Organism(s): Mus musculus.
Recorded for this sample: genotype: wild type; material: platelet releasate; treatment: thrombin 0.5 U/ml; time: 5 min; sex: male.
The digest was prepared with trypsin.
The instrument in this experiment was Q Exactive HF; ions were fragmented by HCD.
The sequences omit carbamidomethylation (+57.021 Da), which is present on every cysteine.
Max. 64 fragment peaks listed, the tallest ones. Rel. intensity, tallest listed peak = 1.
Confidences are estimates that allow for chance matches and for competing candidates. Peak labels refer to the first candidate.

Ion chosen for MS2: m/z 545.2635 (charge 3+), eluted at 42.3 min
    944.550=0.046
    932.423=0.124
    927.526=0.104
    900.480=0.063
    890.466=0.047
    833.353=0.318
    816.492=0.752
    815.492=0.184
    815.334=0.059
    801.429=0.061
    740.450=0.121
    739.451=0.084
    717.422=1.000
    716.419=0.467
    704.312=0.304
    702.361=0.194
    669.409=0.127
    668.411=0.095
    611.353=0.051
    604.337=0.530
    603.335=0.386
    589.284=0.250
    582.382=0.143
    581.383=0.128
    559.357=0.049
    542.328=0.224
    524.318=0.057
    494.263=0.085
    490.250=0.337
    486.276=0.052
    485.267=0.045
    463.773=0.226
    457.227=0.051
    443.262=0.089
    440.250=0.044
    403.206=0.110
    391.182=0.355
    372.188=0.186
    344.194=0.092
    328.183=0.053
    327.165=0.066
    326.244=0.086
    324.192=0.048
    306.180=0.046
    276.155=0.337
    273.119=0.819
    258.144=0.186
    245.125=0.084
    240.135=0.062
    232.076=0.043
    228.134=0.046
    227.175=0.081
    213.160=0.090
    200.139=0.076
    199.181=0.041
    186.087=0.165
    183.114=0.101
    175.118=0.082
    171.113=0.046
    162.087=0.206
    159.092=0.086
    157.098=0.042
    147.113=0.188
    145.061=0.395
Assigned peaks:
  175.118 y1 +R
  403.206 y3 +NN
  589.284 y4 +W
  704.312 y5 +D
  833.353 y6 +E
  932.423 y7 +V
  443.262 b5
  542.328 b6 +V
  702.361 b7 +C
  801.429 b8 +V
  524.318 b6-H2O
  457.227 b9-NH3++
  159.092 Imm-W
Proposed peptide: KGVASVCVEDWNNR (99%)
Formula: C68H108N22O23S; Error: +0.5 ppm; Explained intensity: 18%; Protein match: Immunoglobulin heavy constant mu (Ighm, P01872); Protein positions: 286-299; Organism: Mus musculus; Measured neutral mass: 1632.769 Da; Specificity: one end was not made by the enzyme; Order not fixed by the main ion series: K1-S5